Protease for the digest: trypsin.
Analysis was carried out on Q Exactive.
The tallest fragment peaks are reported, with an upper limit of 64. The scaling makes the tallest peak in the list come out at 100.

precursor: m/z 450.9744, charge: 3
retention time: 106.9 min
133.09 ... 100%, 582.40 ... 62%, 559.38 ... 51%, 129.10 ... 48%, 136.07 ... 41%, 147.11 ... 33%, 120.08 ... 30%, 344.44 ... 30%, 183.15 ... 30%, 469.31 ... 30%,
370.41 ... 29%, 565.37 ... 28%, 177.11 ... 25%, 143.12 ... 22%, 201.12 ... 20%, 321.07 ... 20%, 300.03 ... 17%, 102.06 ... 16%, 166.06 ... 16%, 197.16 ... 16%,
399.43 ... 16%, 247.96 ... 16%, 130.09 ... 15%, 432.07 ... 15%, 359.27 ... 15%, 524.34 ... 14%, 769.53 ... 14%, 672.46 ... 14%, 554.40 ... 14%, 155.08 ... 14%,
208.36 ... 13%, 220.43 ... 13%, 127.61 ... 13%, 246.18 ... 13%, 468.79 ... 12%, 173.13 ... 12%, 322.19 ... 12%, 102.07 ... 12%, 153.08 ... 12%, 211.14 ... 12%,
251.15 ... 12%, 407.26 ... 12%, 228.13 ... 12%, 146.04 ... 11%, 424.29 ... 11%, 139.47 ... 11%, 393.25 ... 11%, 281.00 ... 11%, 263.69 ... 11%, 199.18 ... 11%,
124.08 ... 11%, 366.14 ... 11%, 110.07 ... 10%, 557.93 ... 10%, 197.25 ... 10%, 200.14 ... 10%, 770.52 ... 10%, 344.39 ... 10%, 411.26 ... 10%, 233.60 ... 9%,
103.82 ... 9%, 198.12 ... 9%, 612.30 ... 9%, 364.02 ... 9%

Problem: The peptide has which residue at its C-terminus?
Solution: Lysine (K).

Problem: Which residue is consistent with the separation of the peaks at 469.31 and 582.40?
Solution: Subtraction gives 113.09, which matches the residue mass of leucine or isoleucine (L/I) (113.08).

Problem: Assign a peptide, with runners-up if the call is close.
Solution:
1) KLLNLPLSILVK, probability 0.99

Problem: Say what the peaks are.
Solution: y1-H2O (129.10), y1-NH3 (130.09), y1 (147.11), y2 (246.18), y3 (359.27), internal-LPLS (411.26), b4 (469.31), internal-PLSIL (524.34), a5 (554.40), y5 (559.38), b5-NH3 (565.37), b5 (582.40), y6 (672.46)